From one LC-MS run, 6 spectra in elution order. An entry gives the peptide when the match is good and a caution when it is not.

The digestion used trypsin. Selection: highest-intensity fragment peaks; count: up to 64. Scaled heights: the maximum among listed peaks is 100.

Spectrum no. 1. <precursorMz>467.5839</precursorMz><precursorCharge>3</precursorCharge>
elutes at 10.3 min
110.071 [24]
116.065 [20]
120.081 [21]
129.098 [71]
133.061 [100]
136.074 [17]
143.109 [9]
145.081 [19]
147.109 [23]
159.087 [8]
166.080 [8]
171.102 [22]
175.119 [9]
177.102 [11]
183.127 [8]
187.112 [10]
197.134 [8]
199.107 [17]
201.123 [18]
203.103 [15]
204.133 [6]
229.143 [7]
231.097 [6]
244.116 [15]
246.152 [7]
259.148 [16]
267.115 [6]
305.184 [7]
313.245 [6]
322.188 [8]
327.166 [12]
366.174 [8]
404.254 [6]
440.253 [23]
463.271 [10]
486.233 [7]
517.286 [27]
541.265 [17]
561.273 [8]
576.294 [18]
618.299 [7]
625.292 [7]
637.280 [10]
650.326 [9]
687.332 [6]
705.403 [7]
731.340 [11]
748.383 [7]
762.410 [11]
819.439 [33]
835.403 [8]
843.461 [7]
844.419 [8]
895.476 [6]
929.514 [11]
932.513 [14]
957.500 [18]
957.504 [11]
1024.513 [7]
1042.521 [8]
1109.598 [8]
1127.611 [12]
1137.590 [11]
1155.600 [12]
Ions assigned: none made
Leading candidate: unknown
Measured neutral mass: 1399.730 Da

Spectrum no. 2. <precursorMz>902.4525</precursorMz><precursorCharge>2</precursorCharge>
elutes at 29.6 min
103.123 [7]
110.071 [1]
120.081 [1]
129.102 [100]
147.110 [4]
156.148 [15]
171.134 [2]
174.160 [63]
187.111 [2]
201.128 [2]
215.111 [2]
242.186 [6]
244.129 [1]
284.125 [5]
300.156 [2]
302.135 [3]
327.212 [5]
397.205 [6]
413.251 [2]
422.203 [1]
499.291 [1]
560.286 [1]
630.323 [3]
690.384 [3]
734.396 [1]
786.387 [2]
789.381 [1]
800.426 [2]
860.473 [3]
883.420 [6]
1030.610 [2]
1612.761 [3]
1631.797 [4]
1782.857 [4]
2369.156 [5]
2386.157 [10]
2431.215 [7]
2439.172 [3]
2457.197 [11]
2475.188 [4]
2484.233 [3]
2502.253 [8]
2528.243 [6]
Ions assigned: none made
Leading candidate: no peptide assigned
Measured neutral mass: 1802.890 Da

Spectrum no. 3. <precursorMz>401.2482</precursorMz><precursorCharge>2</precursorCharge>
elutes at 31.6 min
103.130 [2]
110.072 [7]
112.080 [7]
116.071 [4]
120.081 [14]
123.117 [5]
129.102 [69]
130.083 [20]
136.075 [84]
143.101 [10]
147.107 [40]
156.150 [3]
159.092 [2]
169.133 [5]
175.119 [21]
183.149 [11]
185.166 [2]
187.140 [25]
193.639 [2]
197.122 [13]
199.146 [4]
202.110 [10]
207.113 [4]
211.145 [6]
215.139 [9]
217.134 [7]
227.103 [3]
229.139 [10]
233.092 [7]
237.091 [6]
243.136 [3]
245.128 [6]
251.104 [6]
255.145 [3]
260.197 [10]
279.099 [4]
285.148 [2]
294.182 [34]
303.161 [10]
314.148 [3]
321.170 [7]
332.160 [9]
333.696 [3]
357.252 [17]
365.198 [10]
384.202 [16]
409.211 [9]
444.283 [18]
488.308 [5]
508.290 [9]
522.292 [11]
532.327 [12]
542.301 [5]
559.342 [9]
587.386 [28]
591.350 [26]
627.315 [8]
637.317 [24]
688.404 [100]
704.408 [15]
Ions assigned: y6 688.404; y1-H2O 129.102; y5 591.350; y4 444.283; y3 357.252; immonium F 120.081; a2 183.149; y2 260.197; int(PFS) 332.160; b2 211.145; b5 542.301; int(PFS-H2O) 314.148
Leading candidate: LPFSPLK 85%
Backbone bonds with an ion: 5 of 6
Measured neutral mass: 800.482 Da
Residues the ladder does not order: L6-K7

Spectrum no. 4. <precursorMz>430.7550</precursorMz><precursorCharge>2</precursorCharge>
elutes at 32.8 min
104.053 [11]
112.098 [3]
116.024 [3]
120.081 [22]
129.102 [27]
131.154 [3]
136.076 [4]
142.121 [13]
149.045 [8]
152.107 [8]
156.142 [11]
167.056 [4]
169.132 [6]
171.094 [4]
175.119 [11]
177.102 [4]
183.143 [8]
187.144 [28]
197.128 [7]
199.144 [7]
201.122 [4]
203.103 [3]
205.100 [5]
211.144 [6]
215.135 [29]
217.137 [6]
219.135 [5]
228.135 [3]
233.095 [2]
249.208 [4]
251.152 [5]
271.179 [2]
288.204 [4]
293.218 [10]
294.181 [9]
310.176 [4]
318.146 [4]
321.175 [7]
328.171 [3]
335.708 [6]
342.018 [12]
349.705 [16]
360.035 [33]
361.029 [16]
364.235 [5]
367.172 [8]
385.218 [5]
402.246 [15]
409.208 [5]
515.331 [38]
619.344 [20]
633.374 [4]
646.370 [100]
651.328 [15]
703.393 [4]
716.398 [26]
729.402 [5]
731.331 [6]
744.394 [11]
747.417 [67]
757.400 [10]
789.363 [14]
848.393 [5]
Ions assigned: y5 646.370; y6 747.417; y4 515.331; a2 187.144; y3 402.246; y1 175.119; immonium M 104.053; b2-H2O 197.128; y6-H2O 729.402; int(TM-CO) 205.100; y3-NH3 385.218; y2 288.204; b3-H2O 328.171; int(LN) 228.135; y2-NH3 271.179; int(TM) 233.095
Leading candidate: LTMLNIR 98%
Backbone bonds with an ion: 6 of 6
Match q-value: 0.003
Measured neutral mass: 859.495 Da
Residues the ladder does not order: none

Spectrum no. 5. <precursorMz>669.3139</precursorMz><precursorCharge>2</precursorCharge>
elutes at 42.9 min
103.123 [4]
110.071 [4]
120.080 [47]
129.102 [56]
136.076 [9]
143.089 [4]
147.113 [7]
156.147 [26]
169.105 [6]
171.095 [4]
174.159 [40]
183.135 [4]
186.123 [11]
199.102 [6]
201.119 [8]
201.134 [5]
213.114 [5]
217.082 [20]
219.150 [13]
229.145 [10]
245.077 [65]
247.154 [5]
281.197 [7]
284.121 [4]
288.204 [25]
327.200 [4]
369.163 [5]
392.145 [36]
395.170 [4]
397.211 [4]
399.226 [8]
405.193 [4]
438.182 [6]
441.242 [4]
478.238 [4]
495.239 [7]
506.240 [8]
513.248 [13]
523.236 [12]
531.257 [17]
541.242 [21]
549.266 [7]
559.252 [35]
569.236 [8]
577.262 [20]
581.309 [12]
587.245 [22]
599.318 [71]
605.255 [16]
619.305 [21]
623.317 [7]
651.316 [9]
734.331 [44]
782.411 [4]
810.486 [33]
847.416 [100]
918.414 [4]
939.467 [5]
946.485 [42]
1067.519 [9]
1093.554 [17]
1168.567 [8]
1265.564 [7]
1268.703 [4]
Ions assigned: y7 847.416; b2 245.077; immonium F 120.080; y6 734.331; y8 946.485; b3 392.145; y2 288.204; y5 619.305; a2 217.082; y9 1093.554
Leading candidate: DEFVLDESDLR 95%
Backbone bonds with an ion: 6 of 10
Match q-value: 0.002
Measured neutral mass: 1336.613 Da
Residues the ladder does not order: D1-E2, E7-D9, L10-R11

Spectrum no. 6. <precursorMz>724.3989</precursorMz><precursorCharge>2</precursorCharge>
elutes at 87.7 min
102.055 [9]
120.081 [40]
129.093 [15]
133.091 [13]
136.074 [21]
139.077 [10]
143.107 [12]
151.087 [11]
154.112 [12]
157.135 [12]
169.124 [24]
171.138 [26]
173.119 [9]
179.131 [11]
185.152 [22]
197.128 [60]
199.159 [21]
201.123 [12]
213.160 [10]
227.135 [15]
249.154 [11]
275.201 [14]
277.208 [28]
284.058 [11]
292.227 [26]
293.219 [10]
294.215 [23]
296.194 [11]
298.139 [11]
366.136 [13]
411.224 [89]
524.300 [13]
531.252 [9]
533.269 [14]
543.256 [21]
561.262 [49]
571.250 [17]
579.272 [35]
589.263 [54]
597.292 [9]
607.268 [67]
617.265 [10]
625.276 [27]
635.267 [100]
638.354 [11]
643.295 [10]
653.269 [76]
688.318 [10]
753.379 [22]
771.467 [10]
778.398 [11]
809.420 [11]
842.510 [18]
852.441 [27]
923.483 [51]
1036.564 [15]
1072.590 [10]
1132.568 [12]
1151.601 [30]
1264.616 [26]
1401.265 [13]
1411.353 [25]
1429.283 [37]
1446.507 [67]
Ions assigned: none made
Leading candidate: no peptide assigned
Measured neutral mass: 1446.783 Da